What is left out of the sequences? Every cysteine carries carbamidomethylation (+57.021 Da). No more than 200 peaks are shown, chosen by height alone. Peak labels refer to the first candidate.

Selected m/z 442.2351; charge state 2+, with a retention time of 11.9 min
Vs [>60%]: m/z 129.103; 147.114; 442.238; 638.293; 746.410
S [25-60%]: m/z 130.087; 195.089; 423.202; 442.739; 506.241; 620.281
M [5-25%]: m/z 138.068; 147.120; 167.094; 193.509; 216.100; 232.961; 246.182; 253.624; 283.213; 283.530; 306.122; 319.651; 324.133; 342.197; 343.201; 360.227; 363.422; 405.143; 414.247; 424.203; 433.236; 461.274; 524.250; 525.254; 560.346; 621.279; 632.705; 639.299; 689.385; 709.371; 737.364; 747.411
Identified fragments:
- y1 +K, 147.11
- y2 +V, 246.18
- y3 +N, 360.23
- y4 +T, 461.27
- y5 +V, 560.35
- y6 +E, 689.39
- y7 +G, 746.41
- b2 +HG, 195.09
- b3 +E, 324.13
- b4 +V, 423.20
- b5 +T, 524.25
- b6 +N, 638.29
- b6^2+, 319.65
- b7 +V, 737.36
- y1-H2O, 129.10
- y1-NH3, 130.09
- y3-NH3, 343.20
- b3-H2O, 306.12
- b5-H2O, 506.24
- b5-H2O^2+, 253.62
- b6-H2O, 620.28
- a2, 167.09
- a7, 709.37
- p-H2O^2+, 433.24
- p^2+, 442.24
- int. TN, 216.10
- b4 isotope, 424.20
- p^2+ isotope, 442.74
- b5 isotope, 525.25
- b6-H2O isotope, 621.28
- b6 isotope, 639.30
- y7 isotope, 747.41
Peptide: HGEVTNVK [0.99]
Mods: none
Chemical formula: C37H62N12O13
Error: -0.3 ppm
Cleavages seen: 7 of 7
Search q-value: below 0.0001
Source protein: Uncharacterized protein LOC113493678 isoform X1 (LOC113493678, A0A7E5VGM4)
Location: 118-125
Organism: Trichoplusia ni

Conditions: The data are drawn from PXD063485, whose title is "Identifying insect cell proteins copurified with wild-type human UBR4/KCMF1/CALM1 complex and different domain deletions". This one is from Trichoplusia ni. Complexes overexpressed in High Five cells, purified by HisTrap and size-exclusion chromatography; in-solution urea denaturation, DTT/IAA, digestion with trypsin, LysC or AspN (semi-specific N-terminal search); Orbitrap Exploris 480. Peptides were generated by digestion with trypsin. The mass spectrometer used was Orbitrap Exploris 480, with HCD as the fragmentation method.